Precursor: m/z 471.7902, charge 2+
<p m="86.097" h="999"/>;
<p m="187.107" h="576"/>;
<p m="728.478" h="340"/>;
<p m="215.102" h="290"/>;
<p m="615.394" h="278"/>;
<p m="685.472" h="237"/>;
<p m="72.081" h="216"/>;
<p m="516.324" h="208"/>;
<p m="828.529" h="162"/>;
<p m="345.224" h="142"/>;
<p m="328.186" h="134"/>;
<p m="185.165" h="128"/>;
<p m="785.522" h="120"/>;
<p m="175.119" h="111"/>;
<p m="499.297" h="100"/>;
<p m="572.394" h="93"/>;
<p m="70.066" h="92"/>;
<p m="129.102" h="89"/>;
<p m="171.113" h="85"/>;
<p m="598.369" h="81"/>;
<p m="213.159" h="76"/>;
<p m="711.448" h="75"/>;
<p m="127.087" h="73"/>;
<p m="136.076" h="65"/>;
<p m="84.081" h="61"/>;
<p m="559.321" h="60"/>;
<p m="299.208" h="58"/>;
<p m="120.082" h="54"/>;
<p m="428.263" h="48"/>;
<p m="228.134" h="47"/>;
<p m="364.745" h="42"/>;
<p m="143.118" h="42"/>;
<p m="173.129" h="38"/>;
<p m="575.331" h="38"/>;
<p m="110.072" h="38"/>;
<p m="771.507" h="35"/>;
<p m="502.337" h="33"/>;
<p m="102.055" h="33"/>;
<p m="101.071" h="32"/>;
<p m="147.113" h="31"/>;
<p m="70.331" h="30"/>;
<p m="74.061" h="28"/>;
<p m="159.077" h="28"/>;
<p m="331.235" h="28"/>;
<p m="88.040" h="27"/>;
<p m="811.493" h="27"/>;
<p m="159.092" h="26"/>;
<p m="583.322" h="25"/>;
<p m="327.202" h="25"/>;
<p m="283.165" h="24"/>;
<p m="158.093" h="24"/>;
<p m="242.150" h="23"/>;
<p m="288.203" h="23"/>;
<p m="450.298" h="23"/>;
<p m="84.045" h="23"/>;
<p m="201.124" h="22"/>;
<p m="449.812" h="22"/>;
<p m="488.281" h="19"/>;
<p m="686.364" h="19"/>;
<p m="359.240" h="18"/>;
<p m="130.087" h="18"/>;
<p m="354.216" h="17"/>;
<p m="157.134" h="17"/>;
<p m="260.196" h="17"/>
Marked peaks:
  175.12 y1
  288.20 y2
  345.22 y3
  516.32 y4
  615.39 y5
  728.48 y6
  364.75 y6++
  215.10 b2
  328.19 b3
  158.09 y1-NH3
  499.30 y4-NH3
  598.37 y5-NH3
  711.45 y6-NH3
  88.04 a1
  187.11 a2
  143.12 GL-CO internal
  171.11 GL internal
  185.17 VL-CO internal
  213.16 VL internal
  72.08 V immonium
  86.10 L/I immonium
Plausible peptides:
1. DVLVK(+43.01)GLR	very likely, 90%
Modifications: carbamylation on K5
Elemental formula: C41H75N13O12
Calculated mass: 941.5658 Da
Mass error: +0.0 ppm
Intensity explained: 66%
Bond coverage: 6 of 7
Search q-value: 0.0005
Observed mass: 941.566 Da
Residues whose order the peaks leave open: D1-V2

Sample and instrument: Derived from Pseudomonas aeruginosa BWHPSA046. Protein cleavage by trypsin. Tandem mass spectra were obtained on Q Exactive Plus. Fragment peaks have been charge-reduced to 1+ wherever their charge could be determined.